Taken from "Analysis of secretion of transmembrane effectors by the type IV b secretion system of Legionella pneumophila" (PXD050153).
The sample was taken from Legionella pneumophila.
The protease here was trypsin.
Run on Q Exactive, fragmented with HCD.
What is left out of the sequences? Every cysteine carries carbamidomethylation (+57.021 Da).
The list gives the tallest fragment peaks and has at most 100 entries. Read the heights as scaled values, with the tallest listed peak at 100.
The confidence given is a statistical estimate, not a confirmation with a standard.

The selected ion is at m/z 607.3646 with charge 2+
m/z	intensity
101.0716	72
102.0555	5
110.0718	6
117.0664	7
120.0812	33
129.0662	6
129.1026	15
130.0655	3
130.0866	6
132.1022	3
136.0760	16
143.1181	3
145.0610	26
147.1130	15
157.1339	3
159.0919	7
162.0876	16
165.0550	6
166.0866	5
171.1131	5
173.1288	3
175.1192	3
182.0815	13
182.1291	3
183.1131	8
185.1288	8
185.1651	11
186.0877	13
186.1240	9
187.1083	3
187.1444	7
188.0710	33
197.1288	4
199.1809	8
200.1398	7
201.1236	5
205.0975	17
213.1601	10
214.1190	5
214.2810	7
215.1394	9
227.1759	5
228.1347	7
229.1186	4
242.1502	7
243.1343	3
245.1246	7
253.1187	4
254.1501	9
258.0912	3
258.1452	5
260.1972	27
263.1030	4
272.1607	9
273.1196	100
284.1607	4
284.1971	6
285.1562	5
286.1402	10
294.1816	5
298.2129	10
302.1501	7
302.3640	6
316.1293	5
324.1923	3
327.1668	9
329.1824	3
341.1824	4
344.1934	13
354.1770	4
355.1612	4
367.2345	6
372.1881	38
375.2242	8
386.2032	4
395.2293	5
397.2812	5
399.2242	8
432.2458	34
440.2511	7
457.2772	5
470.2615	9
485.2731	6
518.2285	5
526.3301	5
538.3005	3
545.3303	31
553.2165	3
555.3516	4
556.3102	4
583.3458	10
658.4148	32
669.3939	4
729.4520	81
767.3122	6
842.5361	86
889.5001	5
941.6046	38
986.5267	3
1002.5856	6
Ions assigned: 101.0716 -> Imm-Q | 117.0664 -> a2 | 129.1026 -> y1-H2O | 130.0866 -> y1-NH3 | 143.1181 -> IG-CO internal | 145.0610 -> b2 | 147.1130 -> y1 | 157.1339 -> IA-CO internal | 171.1131 -> IG internal | 185.1288 -> IA internal | 185.1651 -> VI-CO internal | 186.0877 -> GQ internal | 199.1809 -> LI-CO internal | 200.1398 -> QV-CO internal | 201.1236 -> DL-CO internal | 213.1601 -> VI internal | 227.1759 -> LI internal | 228.1347 -> QV internal | 229.1186 -> DL internal | 245.1246 -> a3 | 260.1972 -> y2 | 273.1196 -> b3 | 284.1971 -> VIA internal | 285.1562 -> GQV internal | 286.1402 -> IGD internal | 298.2129 -> IAL internal | 344.1934 -> a4 | 354.1770 -> b4-H2O | 355.1612 -> b4-NH3 | 372.1881 -> b4 | 375.2242 -> y3 | 397.2812 -> VIAL internal | 399.2242 -> LIGD internal | 432.2458 -> y4 | 457.2772 -> a5 | 485.2731 -> b5 | 526.3301 -> y10-H2O 2+ | 538.3005 -> b6-H2O | 545.3303 -> y5 | 556.3102 -> b6 | 658.4148 -> y6 | 669.3939 -> b7 | 729.4520 -> y7 | 842.5361 -> y8 | 941.6046 -> y9
Candidate: SGQVIALIGDLK - 99%
Calculated monoisotopic mass: 1212.7078 Da | Bond coverage: 10 of 11 | Observed mass: 1212.715 Da | Order taken from the database: S1-G2